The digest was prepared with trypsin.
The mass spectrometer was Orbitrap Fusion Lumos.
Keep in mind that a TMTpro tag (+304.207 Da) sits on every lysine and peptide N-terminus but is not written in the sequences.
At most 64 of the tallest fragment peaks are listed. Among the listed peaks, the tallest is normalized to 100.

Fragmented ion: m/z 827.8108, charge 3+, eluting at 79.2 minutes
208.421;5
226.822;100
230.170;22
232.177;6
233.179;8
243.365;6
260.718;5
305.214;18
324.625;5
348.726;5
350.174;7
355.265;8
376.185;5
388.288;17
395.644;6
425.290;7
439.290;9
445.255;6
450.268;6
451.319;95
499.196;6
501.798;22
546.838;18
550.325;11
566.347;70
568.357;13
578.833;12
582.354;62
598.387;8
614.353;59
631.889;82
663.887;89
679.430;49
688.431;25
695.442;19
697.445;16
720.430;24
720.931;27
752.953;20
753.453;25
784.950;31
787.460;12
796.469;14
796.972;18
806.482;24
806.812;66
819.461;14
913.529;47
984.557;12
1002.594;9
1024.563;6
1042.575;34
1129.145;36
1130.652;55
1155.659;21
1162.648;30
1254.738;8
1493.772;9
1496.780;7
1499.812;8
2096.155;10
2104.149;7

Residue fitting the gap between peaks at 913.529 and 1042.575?
That is a gap of 129.046, so it matches glutamate (E) (residue mass 129.043).

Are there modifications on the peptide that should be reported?
Affirmative: oxidation on M3.

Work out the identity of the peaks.
y1 at 451.319, y2 at 566.347, y3 at 679.430, y5 at 913.529, y6 at 1042.575, y7 at 1155.659, b5^2+ at 550.325, b6^2+ at 578.833, b7^2+ at 614.353, b8^2+ at 663.887, b9^2+ at 720.430, b10^2+ at 784.950, y6-18 at 1024.563, b11-18^2+ at 819.461, parent-64^3+ at 806.482, internal-FLD at 376.185, whole tag at 305.214, b9^2+ 13C at 720.931, parent-64^3+ 13C at 806.812

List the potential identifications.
{"KGM[Oxidation]ASGAVIESFLDK": "99%"}